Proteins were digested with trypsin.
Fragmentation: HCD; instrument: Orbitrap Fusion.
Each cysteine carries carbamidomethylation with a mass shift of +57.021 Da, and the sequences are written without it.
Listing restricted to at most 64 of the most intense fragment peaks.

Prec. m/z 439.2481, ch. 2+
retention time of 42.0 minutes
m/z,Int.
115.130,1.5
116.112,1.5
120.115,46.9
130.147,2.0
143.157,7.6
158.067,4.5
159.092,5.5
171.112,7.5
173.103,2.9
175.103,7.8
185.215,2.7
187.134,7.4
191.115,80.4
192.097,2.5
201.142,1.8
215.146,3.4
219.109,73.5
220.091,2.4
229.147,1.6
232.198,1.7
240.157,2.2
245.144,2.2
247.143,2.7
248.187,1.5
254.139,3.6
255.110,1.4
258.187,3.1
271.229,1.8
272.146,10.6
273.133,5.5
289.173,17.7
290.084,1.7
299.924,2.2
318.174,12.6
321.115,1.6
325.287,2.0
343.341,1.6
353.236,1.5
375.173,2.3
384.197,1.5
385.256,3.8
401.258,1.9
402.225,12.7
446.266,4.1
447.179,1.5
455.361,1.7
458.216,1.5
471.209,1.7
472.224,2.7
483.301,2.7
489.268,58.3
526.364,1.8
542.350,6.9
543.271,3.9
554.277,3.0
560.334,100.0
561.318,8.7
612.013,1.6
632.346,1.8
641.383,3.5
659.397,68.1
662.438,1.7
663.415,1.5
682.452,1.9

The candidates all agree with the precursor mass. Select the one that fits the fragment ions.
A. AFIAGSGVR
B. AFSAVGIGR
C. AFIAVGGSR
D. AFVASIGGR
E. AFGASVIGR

The answer is AFVASIGGR, option D. A count of matched b and y ions gives 2 for A, 2 for B, 2 for C, 7 for D and 2 for E.

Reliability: 0.95
Marked peaks: 560.334 y6 | 191.115 a2 | 219.109 b2 | 659.397 y7 | 489.268 y5 | 289.173 y3 | 318.174 b3 | 272.146 y3-NH3 | 171.112 int(VA) | 543.271 y6-NH3 | 641.383 y7-H2O | 247.143 int(FV) | 245.144 y5++